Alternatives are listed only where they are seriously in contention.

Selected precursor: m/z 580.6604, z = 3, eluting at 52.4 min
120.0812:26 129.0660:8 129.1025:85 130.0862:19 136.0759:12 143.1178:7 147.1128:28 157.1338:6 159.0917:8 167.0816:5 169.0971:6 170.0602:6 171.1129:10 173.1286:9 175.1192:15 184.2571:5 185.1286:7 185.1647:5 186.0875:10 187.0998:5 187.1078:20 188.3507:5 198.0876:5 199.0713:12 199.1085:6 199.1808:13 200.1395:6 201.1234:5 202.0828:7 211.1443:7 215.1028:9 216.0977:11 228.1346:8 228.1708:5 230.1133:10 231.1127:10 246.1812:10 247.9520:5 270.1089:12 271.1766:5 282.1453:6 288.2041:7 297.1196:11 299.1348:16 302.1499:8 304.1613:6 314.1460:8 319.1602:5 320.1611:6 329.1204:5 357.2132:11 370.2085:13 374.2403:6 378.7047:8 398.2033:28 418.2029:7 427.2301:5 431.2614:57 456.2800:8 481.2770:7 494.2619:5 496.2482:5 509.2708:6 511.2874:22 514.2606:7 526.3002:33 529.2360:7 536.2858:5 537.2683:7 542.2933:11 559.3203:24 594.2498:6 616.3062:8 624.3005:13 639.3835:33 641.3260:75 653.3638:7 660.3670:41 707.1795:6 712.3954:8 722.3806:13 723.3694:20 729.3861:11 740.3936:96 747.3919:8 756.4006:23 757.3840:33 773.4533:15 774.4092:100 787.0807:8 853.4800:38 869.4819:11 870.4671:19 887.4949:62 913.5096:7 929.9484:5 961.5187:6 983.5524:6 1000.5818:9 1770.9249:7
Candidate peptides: {"DVKPSNVLINTQGQVK": "very strong"}
Mods: none
Formula: C75H130N22O25
Calculated monoisotopic mass: 1738.9577 Da
Cleavages seen: 11 of 15
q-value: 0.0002
Observed mass: 1738.959 Da
Peaks accounted for:
ion	m/z
y1 +K	147.1128
y2 +V	246.1812
y3 +Q	374.2403
y4 +G	431.2614
y5 +Q	559.3203
y6 +T	660.3670
y7 +N	774.4092
y8 +I	887.4949
y9 +L	1000.5818
b2 +DV	215.1028
b6	641.3260
b7 +V	740.3936
b8 +L	853.4800
y1-H2O	129.1025
y1-NH3	130.0862
y2-H2O	228.1708
y3-NH3	357.2132
y5-NH3	542.2933
y7-H2O	756.4006
y7-NH3	757.3840
y7-H2O 2+	378.7047
y8-H2O	869.4819
y8-NH3	870.4671
y9-NH3	983.5524
b5-H2O	509.2708
b6-NH3	624.3005
b7-H2O	722.3806
b7-NH3	723.3694
a2	187.1078
a7	712.3954
internal QG	186.0875
internal NT-H2O	198.0876
internal IN-CO	200.1395
internal SN	202.0828
internal NT	216.0977
internal IN	228.1346
internal TQ	230.1133
internal PSN	299.1348
internal QGQ	314.1460
internal PSNV	398.2033
internal KPSN	427.2301
internal PSNVL	511.2874

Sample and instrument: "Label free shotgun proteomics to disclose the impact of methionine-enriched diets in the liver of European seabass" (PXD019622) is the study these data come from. The sample derives from Dicentrarchus labrax. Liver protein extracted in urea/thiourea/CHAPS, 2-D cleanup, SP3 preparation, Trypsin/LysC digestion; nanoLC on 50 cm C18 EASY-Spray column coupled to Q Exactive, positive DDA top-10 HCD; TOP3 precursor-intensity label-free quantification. Recorded for this sample: material: liver; time: 85 days of feeding. Enzyme used for proteolysis: trypsin. Instrument = Q Exactive.